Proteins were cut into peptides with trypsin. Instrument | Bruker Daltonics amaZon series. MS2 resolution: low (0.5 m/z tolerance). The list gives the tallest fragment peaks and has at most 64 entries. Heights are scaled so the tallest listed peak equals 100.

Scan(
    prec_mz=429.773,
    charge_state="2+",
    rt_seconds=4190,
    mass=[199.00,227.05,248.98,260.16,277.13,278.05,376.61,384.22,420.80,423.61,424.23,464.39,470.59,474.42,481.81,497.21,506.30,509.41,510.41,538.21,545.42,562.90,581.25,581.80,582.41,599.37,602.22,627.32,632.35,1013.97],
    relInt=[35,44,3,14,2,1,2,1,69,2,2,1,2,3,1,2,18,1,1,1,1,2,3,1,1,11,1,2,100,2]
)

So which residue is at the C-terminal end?
Lysine, K.

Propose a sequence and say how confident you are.
- LISAVDLK: 0.95

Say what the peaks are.
199.00 -> a2, 227.05 -> b2, 260.16 -> y2, 420.80 -> p-H2O²⁺, 474.42 -> y4, 581.25 -> b6-H2O, 599.37 -> b6, 632.35 -> y6